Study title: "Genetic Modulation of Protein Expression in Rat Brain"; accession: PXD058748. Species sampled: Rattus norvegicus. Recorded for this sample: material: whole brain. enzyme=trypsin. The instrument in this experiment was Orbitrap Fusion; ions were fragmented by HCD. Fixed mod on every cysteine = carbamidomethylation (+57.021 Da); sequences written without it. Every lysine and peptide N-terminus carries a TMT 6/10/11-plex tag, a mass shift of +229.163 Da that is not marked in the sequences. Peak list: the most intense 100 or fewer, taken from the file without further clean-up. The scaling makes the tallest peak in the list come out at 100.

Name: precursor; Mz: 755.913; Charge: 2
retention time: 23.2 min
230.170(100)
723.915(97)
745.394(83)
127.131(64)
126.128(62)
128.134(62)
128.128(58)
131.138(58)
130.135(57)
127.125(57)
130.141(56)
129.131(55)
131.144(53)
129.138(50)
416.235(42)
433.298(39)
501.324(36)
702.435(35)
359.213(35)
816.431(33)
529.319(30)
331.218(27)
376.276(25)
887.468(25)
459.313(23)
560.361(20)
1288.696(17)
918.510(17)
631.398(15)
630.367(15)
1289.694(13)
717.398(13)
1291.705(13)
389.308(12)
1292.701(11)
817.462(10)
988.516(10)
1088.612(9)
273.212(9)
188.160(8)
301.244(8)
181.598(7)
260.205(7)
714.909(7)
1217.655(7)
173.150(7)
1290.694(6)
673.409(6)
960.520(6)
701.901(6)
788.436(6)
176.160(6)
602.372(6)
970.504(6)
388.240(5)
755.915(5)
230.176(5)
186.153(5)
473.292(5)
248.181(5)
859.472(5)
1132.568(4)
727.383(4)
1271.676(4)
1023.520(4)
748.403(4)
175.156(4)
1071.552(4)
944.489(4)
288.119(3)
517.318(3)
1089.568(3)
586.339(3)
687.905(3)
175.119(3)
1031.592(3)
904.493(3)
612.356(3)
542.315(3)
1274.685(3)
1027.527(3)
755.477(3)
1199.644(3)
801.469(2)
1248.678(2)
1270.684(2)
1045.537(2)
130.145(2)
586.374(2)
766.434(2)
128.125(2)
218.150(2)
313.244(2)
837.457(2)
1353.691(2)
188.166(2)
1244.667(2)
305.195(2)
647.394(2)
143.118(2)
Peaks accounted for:
376.276 y1
766.434 y5
359.213 b1
416.235 b2
529.319 b3
630.367 b4
745.394 b5
816.431 b6
887.468 b7
988.516 b8
459.313 y2-CH4SO
560.361 y3-CH4SO
631.398 y4-CH4SO
702.435 y5-CH4SO
817.462 y6-CH4SO
918.510 y7-CH4SO
1031.592 y8-CH4SO
1088.612 y9-CH4SO
612.356 b4-H2O
727.383 b5-H2O
970.504 b8-H2O
1071.552 b9-CH4SO
331.218 a1
388.240 a2
501.324 a3
602.372 a4
717.398 a5
788.436 a6
859.472 a7
960.520 a8
723.915 parent-CH4SO²⁺
755.915 parent²⁺
288.119 internal TDA
230.170 whole tag
126.128 reporter ion
127.125 reporter ion
127.131 reporter ion
128.125 reporter ion
128.128 reporter ion
128.134 reporter ion
129.131 reporter ion
129.138 reporter ion
130.135 reporter ion
130.141 reporter ion
130.145 reporter ion
131.138 reporter ion
131.144 reporter ion
ID: EGITDAATM(ox)K - 0.99
Calculated monoisotopic mass: 1509.8114 Da
Share of listed intensity explained: 83%
From protein: RAC-gamma serine/threonine-protein kinase (Akt3, Q63484)
Order not shown by the fragments: none